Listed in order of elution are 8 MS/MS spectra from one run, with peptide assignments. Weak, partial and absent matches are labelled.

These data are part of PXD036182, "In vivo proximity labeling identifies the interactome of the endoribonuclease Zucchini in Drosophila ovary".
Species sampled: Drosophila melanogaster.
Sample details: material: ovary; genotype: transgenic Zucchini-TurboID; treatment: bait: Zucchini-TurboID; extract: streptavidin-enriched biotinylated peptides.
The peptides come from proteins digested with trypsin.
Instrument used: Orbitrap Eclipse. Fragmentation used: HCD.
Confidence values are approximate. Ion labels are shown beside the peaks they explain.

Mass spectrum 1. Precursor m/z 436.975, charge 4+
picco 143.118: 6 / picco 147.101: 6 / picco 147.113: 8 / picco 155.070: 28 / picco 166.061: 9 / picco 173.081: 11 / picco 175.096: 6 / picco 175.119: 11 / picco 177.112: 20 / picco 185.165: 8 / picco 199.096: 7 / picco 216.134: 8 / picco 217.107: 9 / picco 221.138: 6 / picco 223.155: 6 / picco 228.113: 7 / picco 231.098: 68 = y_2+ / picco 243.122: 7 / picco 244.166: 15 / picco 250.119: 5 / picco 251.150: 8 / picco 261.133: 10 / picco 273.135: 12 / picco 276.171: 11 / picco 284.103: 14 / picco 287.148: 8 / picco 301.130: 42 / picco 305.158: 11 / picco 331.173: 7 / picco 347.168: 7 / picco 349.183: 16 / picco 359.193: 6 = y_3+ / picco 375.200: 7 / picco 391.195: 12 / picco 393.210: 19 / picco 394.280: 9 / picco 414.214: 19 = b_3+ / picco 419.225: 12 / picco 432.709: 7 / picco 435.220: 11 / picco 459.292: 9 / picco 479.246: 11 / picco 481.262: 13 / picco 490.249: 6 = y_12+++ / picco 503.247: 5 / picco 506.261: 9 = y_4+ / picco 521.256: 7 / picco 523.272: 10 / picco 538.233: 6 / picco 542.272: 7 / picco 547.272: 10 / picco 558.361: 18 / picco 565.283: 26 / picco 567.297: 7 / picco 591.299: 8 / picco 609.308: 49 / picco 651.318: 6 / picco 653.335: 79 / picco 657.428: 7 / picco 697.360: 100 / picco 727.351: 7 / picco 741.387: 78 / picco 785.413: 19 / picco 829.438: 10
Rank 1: LYHLSQFNHVFKPD
Assignment confidence: 0.55

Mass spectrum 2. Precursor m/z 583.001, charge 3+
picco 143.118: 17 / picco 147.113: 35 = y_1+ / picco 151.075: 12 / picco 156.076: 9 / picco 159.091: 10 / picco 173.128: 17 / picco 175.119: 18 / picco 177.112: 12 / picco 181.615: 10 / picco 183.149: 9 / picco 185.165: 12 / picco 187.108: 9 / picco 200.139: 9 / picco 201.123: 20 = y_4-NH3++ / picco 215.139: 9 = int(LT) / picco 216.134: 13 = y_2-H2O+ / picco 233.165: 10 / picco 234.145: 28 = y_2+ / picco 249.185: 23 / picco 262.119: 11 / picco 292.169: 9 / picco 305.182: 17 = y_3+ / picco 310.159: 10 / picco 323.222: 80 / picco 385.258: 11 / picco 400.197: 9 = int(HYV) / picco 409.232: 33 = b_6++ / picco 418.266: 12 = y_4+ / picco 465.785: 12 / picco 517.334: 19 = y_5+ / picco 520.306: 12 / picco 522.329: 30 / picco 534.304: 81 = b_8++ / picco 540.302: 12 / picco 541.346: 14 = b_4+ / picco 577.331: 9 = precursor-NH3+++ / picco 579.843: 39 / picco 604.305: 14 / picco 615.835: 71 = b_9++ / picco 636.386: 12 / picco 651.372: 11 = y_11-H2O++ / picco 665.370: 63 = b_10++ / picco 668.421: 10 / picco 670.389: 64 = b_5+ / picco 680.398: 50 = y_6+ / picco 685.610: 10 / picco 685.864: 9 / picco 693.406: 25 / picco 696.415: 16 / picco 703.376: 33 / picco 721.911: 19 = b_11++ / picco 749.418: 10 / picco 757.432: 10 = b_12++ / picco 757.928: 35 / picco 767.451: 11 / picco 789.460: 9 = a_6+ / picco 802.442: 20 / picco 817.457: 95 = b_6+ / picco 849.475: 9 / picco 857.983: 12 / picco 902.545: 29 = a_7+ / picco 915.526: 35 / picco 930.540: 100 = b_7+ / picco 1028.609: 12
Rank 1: [Carbamidomethyl]-RLTIEFLHYVIASK
Assignment confidence: 0.45

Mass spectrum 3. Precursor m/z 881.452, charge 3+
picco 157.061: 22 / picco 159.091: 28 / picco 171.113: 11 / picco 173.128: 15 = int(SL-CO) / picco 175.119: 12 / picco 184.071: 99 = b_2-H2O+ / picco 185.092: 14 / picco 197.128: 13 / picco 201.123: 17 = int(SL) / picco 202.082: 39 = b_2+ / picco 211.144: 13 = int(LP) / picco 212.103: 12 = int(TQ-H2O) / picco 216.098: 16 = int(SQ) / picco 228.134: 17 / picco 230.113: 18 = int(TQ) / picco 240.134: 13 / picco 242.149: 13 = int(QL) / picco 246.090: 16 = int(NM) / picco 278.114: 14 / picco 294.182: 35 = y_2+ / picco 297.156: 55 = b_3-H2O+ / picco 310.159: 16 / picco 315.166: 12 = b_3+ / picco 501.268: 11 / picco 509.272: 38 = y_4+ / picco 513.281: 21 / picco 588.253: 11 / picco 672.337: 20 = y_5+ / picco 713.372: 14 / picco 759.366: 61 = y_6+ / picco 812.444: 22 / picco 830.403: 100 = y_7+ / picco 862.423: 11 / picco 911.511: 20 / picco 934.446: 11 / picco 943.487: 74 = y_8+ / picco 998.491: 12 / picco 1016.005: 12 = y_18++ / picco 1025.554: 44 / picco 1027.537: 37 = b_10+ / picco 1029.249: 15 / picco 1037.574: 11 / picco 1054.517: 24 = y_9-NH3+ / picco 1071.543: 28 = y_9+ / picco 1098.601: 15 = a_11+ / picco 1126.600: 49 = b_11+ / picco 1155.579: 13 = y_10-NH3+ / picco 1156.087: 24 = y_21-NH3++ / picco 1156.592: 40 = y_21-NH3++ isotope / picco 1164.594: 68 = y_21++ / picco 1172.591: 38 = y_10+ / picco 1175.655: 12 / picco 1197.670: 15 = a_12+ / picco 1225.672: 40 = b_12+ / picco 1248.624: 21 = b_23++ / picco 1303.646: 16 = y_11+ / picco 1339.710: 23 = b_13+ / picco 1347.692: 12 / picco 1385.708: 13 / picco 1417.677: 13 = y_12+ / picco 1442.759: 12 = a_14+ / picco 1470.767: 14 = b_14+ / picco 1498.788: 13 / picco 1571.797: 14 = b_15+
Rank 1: [Carbamidomethyl]-GSLPTVGRAMVVNMTQLASYSQFK
Assignment confidence: 0.60

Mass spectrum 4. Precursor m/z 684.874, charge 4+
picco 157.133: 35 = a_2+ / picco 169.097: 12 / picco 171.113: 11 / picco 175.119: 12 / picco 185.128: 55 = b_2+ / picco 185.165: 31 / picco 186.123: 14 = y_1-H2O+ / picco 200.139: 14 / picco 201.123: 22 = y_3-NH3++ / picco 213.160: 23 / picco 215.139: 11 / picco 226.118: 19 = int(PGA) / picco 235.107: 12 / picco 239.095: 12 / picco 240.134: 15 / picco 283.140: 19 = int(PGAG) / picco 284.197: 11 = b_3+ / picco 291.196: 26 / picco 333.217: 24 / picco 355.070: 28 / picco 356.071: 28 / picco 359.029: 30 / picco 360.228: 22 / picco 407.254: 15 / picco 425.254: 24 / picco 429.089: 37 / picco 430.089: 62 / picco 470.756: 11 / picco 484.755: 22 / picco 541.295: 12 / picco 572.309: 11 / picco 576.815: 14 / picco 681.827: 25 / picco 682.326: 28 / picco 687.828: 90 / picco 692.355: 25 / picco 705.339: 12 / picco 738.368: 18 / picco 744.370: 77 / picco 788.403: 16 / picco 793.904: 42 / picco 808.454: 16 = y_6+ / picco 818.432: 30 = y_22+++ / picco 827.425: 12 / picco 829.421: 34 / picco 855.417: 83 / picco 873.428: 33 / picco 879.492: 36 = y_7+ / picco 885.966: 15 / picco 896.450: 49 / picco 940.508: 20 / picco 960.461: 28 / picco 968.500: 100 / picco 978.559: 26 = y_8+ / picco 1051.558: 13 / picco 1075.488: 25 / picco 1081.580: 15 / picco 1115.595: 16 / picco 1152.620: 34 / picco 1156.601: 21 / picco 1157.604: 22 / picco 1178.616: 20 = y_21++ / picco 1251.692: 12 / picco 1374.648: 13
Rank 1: ALVPGAGAFEVRAYNELVAFKDTIK[Carbamidomethyl]
Assignment confidence: 0.25
Could also be: ALVPGAGAFEVRAYNELVAFK[Carbamidomethyl]DTIK (0.10)
The doubt is over which residue is modified.

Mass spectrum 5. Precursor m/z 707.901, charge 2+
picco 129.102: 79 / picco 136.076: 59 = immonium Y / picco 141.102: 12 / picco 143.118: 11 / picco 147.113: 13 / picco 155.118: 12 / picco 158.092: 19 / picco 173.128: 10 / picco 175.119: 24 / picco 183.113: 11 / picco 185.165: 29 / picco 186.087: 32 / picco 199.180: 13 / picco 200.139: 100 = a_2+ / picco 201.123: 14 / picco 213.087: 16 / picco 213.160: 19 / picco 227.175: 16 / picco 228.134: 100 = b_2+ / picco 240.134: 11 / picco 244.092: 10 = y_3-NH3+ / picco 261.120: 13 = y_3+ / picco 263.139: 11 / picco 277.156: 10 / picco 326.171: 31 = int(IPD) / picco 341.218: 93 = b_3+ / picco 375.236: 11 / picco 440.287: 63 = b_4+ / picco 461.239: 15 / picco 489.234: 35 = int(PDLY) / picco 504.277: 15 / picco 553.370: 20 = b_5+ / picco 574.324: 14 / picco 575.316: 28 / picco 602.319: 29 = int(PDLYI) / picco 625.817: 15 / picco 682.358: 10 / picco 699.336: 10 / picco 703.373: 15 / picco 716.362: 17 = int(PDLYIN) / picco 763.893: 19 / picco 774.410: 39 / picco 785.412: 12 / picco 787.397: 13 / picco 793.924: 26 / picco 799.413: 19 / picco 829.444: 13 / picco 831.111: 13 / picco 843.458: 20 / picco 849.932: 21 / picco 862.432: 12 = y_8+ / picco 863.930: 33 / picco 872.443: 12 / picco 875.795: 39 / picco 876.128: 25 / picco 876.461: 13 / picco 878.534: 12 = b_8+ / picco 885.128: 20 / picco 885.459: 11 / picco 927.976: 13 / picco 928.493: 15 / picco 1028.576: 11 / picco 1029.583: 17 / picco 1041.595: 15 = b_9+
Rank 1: NILVIPDLYINAG
Assignment confidence: 0.99
Molecular formula: C66H107N15O19
Bonds covered: 7 of 12
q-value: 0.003
From protein: Glutamate dehydrogenase, mitochondrial (Gdh, P54385)

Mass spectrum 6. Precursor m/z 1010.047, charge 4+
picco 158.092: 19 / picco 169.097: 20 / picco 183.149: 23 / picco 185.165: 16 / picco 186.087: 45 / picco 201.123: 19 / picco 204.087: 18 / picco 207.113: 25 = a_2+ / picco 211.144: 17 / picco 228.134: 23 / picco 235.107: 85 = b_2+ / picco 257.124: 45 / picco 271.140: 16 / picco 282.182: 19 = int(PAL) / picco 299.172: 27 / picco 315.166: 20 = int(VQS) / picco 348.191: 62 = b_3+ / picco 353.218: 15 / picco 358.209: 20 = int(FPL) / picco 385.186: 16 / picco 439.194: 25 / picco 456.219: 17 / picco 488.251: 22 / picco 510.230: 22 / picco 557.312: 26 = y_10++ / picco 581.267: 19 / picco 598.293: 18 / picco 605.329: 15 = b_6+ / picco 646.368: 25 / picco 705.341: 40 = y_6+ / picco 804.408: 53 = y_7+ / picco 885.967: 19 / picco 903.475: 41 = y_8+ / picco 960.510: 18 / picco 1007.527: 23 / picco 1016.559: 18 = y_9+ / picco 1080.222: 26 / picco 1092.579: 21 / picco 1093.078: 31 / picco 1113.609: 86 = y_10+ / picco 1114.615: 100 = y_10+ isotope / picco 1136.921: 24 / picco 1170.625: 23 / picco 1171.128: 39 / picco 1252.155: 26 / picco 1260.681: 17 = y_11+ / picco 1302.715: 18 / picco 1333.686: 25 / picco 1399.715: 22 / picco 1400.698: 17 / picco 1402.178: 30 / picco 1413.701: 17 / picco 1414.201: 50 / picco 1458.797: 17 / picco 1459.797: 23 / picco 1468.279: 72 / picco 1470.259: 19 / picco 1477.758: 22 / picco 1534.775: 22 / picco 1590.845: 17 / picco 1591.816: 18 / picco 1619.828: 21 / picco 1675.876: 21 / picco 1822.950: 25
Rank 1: YALVSAIAASGVPALVQSKGH[Carbamidomethyl]VIDGVSEFPLVVSDEVQK
Assignment confidence: 0.15
Could also be: YALVSAIAASGVPALVQSK[Carbamidomethyl]GHVIDGVSEFPLVVSDEVQK (0.15)
The doubt is over which residue is modified.

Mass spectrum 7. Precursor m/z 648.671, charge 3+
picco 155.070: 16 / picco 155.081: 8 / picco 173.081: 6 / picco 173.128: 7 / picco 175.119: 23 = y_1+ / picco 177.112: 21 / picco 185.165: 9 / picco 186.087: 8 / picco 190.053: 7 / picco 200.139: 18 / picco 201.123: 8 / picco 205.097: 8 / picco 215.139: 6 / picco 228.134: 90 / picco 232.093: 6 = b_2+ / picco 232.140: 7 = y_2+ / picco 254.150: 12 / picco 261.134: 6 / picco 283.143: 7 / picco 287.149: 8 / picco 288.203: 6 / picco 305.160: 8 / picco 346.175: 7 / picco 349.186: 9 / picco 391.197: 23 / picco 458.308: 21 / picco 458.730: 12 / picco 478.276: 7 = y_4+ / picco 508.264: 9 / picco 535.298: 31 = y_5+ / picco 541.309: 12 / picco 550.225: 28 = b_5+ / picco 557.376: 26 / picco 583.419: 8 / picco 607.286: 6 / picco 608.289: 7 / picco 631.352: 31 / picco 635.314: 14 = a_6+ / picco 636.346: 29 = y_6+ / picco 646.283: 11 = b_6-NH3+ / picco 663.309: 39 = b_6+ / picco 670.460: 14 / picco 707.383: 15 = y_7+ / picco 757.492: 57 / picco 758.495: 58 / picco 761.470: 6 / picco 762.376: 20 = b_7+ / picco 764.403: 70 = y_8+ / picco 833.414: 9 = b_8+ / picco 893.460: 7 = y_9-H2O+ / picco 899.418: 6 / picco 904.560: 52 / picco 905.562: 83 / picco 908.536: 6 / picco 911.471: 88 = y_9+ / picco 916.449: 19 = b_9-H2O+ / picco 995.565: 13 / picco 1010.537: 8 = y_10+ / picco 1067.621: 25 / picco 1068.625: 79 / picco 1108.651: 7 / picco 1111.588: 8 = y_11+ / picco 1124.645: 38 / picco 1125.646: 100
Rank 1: [Carbamidomethyl]-SSFNGIVATVFGATGFVGR
Assignment confidence: 0.65

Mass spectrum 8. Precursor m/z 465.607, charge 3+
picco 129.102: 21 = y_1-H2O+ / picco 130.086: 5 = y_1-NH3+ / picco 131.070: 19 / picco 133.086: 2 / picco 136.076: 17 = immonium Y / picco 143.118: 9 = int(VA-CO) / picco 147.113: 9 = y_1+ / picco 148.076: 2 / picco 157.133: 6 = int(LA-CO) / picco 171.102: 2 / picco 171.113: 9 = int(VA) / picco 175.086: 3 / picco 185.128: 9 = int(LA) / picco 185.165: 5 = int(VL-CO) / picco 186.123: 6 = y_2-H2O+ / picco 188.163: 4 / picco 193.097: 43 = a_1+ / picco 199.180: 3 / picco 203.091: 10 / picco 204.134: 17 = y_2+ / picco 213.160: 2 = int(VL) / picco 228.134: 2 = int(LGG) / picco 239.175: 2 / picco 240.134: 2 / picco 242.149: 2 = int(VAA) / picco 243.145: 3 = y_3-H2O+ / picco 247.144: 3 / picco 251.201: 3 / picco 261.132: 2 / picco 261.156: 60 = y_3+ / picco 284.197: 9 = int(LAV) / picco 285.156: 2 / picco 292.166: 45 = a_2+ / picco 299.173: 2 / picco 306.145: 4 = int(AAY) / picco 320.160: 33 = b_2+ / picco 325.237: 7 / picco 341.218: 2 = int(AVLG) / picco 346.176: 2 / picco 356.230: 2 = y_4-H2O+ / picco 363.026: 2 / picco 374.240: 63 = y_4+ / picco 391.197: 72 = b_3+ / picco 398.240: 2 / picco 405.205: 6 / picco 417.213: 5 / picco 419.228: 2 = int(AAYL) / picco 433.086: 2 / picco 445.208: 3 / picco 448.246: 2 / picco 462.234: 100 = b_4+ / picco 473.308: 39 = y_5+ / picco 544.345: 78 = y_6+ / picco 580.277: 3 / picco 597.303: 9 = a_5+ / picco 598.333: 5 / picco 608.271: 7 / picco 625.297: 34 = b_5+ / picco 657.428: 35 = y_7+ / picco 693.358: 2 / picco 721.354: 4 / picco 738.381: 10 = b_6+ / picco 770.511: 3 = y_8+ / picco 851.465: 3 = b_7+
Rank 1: [Carbamidomethyl]-YVAAYLLAVLGGK
Assignment confidence: 0.70